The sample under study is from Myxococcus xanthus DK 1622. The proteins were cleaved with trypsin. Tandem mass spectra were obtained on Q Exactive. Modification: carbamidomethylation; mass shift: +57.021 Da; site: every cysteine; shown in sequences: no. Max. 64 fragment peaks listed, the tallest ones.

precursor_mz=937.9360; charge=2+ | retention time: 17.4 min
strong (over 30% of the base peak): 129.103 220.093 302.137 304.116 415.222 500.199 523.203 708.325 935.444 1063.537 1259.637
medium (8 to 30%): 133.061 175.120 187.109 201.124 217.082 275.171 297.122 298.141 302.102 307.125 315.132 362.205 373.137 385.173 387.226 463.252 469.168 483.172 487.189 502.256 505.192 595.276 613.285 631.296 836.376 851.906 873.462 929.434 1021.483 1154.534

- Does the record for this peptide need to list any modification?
  No, none to report.

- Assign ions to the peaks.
  275.171 y2 +QK | 362.205 y3 +S | 463.252 y4 +T | 836.376 y7 +DEE | 935.444 y8 +V | 1063.537 y9 +K | 1259.637 y11 +PV | 851.906 y15++ | 302.102 b3 +GDE | 1154.534 b11 | 129.103 y1-H2O | 469.168 b5-H2O | 1021.483 b10-H2O | 929.434 precursor-NH3++ | 297.122 int(EGQ-H2O) | 315.132 int(EGQ)

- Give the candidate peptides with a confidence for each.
  GDEGQEPVKVDEETSQK - high, 99%

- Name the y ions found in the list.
  y2, y3, y4, y7, y8, y9, y11 and y15.